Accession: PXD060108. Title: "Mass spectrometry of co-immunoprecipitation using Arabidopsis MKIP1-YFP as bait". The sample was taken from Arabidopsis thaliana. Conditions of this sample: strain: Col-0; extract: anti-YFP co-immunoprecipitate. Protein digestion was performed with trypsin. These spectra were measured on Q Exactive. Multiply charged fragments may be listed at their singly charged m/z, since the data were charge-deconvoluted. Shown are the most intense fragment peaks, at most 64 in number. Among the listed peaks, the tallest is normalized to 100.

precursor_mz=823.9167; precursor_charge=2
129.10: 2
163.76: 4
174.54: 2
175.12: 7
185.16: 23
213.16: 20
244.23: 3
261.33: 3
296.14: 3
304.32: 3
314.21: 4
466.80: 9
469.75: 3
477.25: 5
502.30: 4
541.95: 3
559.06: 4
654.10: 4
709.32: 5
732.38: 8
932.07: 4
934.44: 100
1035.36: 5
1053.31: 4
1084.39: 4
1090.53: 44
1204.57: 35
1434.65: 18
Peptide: IVTENGVSDETDVIR
Reliability: firm
Theoretical neutral mass: 1645.8159 Da
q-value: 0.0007
Neutral mass: 1645.819 Da
Stretches of unproven order: I1-V2, G6-V7, S8-D9, E10-T11, D12-I14
Ion assignments: 934.44 y8, 1090.53 y10, 1204.57 y11, 185.16 a2, 213.16 b2, 1434.65 y13, 732.38 y6, 175.12 y1, 709.32 y13-NH3 2+, 502.30 y4, 314.21 b3